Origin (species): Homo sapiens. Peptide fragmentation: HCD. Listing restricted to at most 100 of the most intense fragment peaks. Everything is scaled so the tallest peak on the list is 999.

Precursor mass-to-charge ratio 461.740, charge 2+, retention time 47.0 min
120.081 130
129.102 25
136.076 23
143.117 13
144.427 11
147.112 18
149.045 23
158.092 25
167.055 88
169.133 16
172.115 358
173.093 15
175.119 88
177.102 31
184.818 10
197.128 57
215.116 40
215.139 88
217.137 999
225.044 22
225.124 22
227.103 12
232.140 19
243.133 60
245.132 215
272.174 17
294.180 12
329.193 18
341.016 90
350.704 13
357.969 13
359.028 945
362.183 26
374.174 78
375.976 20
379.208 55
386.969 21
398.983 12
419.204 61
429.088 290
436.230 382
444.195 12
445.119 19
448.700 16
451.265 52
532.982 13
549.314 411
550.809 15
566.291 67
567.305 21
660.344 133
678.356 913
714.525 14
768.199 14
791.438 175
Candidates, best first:
#1 MIELGFGR - 90%
Monoisotopic mass: 921.4742 Da
Share of listed intensity explained: 62%
Bond coverage: 7 of 7
Protein: Metallophosphoesterase 1 (MPPE1, Q53F39)
Peaks accounted for: a(2) = 217.137, y(6) = 678.356, y(5) = 549.314, y(4) = 436.230, b(2) = 245.132, y(7) = 791.438, y(6)-H2O = 660.344, imm(F) = 120.081, y(1) = 175.119, int IE-CO = 215.139, b(3) = 374.174, y(4)-NH3 = 419.204, int IE = 243.133, y(3) = 379.208, y(2)-NH3 = 215.116, y(3)-NH3 = 362.183, y(1)-NH3 = 158.092, int IE-H2O = 225.124, y(2) = 232.140